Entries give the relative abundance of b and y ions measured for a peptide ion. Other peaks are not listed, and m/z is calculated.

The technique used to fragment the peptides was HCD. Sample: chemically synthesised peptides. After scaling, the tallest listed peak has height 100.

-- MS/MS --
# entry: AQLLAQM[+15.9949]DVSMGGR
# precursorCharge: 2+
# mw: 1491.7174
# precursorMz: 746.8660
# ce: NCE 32
175.119 → 9 y1
200.103 → 100 b2
289.162 → 14 y3
313.187 → 62 b3
420.202 → 7 y4
426.271 → 8 b4
497.308 → 4 b5
507.234 → 26 y5
534.234 → 6 y10^2+
606.303 → 17 y6
711.347 → 3 y13^2+
721.330 → 19 y7
772.402 → 3 b7
868.365 → 22 y8
996.424 → 27 y9
1067.461 → 58 y10
1180.545 → 24 y11
1293.629 → 14 y12

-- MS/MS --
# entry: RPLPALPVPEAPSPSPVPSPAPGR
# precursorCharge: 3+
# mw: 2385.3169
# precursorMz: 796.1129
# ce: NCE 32
175.119 → 3 y1
232.140 → 1 y2
249.145 → 6 y5^2+
254.161 → 2 b2
268.171 → 1 b5^2+
292.661 → 1 y6^2+
324.713 → 3 b6^2+
329.193 → 12 y3
341.188 → 27 y7^2+
367.245 → 2 b3
373.240 → 11 b7^2+
390.722 → 1 y8^2+
400.230 → 1 y4
422.774 → 2 b8^2+
439.248 → 8 y9^2+
471.300 → 2 b9^2+
482.764 → 2 y10^2+
497.283 → 21 y5
531.291 → 21 y11^2+
535.335 → 7 b5
535.821 → 3 b10^2+
571.340 → 3 b11^2+
574.807 → 4 y12^2+
584.315 → 6 y6
619.866 → 1 b12^2+
623.333 → 13 y13^2+
648.419 → 42 b6
658.852 → 7 y14^2+
681.368 → 100 y7
745.472 → 2 b7
755.425 → 1 b15^2+
771.899 → 8 y16^2+
780.436 → 5 y8
844.540 → 77 b8
877.489 → 42 y9
941.593 → 1 b9
964.521 → 11 y10
1061.574 → 41 y11
1070.636 → 29 b10
1106.610 → 1 b23^2+
1141.673 → 41 b11
1148.606 → 12 y12
1245.659 → 40 y13
1316.696 → 4 y14
1325.758 → 12 b13
1445.738 → 1 y15
1509.842 → 3 b15
1542.791 → 6 y16
1705.964 → 2 b17

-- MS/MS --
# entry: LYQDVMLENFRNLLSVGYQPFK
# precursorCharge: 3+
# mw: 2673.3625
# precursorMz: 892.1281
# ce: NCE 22
147.113 → 10 y1
277.155 → 71 b2
391.234 → 42 y3
405.213 → 37 b3
519.293 → 13 y4
520.240 → 31 b4
619.309 → 55 b5
682.356 → 18 y5
705.348 → 12 b11^2+
711.399 → 13 y12^2+
739.377 → 83 y6
750.349 → 19 b6
762.369 → 29 b12^2+
784.933 → 8 y13^2+
818.911 → 63 b13^2+
838.446 → 25 y7
841.954 → 17 y14^2+
863.433 → 10 b7
875.453 → 44 b14^2+
906.476 → 52 y15^2+
918.969 → 12 b15^2+
925.478 → 100 y8
963.018 → 48 y16^2+
997.014 → 7 b17^2+
1028.538 → 80 y17^2+
1038.562 → 33 y9
1078.072 → 16 y18^2+
1135.586 → 61 y19^2+
1191.102 → 10 b20^2+
1199.615 → 66 y20^2+
1265.689 → 9 y11

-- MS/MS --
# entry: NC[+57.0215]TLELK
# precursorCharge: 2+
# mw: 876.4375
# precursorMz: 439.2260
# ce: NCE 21
147.113 → 23 y1
260.197 → 41 y2
275.081 → 52 b2
376.129 → 4 b3
382.205 → 30 y6^2+
389.239 → 16 y3
489.213 → 1 b4
502.324 → 29 y4
603.371 → 100 y5
618.255 → 7 b5
731.339 → 2 b6
763.402 → 18 y6